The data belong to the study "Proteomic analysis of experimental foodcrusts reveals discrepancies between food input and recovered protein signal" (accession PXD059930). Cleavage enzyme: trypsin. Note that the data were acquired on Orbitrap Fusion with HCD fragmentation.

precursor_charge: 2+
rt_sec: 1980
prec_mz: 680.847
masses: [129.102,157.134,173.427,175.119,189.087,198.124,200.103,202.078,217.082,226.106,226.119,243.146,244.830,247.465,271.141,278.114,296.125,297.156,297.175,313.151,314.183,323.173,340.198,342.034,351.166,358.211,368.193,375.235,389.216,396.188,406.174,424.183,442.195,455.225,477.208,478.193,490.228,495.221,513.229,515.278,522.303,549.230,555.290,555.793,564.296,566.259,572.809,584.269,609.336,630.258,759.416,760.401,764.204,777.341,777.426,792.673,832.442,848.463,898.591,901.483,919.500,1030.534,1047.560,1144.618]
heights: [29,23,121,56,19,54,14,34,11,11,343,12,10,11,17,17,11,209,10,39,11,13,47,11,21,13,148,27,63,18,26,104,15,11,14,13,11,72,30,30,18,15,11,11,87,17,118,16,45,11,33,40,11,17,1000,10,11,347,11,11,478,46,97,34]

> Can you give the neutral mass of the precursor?
The m/z less the proton mass (1.00728), all multiplied by 2, is 1359.679 Da.

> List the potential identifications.
ESPQAAPASFSLR - 99%

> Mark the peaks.
175.119 [y1] | 189.087 [a2] | 198.124 [internal-PQ-CO] | 200.103 [internal-QA] | 217.082 [b2] | 226.119 [internal-PQ] | 271.141 [internal-QAA] | 296.125 [b3-H2O] | 297.156 [internal-PQA] | 313.151 [internal-SPQ] | 358.211 [y3-NH3] | 368.193 [internal-PQAA] | 375.235 [y3] | 389.216 [y7++] | 424.183 [b4-H2O] | 442.195 [b4] | 490.228 [internal-PASFS] | 495.221 [b5-H2O] | 513.229 [b5] | 515.278 [y10-H2O++] | 522.303 [y4] | 564.296 [y11-NH3++] | 566.259 [b6-H2O] | 572.809 [y11++] | 584.269 [b6] | 609.336 [y5] | 759.416 [y7-H2O] | 760.401 [y7-NH3] | 777.426 [y7] | 848.463 [y8] | 901.483 [y9-H2O] | 919.500 [y9] | 1030.534 [y10-NH3] | 1047.560 [y10] | 1144.618 [y11]

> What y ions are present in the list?
y1, y3, y4, y5, y7, y8, y9, y10 and y11.

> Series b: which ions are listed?
b2, b4, b5 and b6.